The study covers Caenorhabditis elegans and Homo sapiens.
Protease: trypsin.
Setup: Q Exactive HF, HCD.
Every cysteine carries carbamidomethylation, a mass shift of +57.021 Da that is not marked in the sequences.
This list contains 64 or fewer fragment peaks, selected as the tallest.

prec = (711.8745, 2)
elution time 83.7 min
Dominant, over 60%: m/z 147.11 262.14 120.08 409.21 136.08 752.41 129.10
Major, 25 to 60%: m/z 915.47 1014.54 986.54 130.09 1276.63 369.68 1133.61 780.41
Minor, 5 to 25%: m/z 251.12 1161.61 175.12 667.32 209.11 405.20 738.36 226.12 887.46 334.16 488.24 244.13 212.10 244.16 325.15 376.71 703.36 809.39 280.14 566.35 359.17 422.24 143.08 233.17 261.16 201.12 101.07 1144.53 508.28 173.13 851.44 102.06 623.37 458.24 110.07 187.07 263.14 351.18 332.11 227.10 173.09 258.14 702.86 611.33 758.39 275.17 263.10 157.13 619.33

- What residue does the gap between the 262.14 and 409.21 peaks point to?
  The residue matching the gap of 147.07 is phenylalanine (F), residue mass 147.07.

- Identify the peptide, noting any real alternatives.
  RVGPGVGEYVFDK (confident)

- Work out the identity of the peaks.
  102.06 E immonium
120.08 F immonium
129.10 y1-H2O
130.09 y1-NH3
136.08 Y immonium
147.11 y1
187.07 int. GE
212.10 int. GPG
244.13 y2-H2O
262.14 y2
263.10 int. FD
263.14 int. YV
376.71 b8(2+)
409.21 y3
458.24 b9(2+)
508.28 y4
566.35 b6
702.86 prec-H2O(2+)
703.36 prec-NH3(2+)
752.41 b8
915.47 b9
986.54 a10
1014.54 b10
1133.61 a11
1161.61 b11
1276.63 b12

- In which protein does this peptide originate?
  Ferritin (ftn-2, Q9TYS3, Caenorhabditis elegans), residues 153 to 165.

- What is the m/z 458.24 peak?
  What appears at m/z 458.24 is b9(2+), namely the first 9 residues (RVGPGVGEY), charge 2+.